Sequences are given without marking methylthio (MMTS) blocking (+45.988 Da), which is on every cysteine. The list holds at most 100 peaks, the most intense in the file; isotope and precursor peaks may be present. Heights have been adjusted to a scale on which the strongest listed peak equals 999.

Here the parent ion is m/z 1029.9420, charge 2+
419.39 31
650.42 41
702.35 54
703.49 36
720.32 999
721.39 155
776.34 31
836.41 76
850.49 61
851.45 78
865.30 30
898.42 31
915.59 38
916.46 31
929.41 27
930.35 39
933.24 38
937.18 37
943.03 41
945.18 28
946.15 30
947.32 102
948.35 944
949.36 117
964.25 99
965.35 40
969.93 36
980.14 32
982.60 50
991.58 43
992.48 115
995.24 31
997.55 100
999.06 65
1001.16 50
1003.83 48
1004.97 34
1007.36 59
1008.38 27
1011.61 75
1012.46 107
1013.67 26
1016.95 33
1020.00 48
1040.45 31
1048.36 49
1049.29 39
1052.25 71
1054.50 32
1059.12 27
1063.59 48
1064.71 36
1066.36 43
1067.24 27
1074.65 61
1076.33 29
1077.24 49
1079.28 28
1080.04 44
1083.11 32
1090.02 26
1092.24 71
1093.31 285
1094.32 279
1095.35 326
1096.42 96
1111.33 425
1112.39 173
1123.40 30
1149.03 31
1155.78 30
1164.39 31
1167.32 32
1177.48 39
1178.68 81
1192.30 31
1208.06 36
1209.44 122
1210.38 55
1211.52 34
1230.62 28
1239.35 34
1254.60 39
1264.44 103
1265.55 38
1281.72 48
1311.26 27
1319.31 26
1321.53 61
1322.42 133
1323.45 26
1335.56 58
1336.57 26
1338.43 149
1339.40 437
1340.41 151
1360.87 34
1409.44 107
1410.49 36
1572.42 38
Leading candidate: EVEEYAENFPMPGFEDR, probability 99%
Formula: C91H127N21O32S
Monoisotopic mass: 2057.8677 Da
Protein match: Serine hydroxymethyltransferase (BEMITA_LOCUS4383, A0A9P0A686)
Protein positions: 478-494
Species: Bemisia tabaci
Observed mass: 2057.869 Da
Residues the ladder does not order: E1-Y5, P10-M11, P12-R17
Peaks accounted for:
y(6) 720.32
y(8) +PM 948.35
y(9) +F 1095.35
y(10) +N 1209.44
y(11) +E 1338.43
y(12) +A 1409.44
b(8) 964.25
b(9) +F 1111.33
b(11) +PM 1339.40
y(8)-H2O 930.35
b(8)-NH3 947.32
b(9)-H2O 1093.31
b(11)-NH3 1322.42
y(6) isotope 721.39
y(8) isotope 949.36
y(9) isotope 1096.42
b(9) isotope 1112.39
y(10) isotope 1210.38
b(11)-NH3 isotope 1323.45
b(11) isotope 1340.41
y(12) isotope 1410.49

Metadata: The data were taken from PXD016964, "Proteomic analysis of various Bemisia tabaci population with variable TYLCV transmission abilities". Material from Bemisia tabaci was analysed. Protease used: trypsin. The instrument in this experiment was LTQ Orbitrap Velos. Fragment tolerance: 0.5 m/z.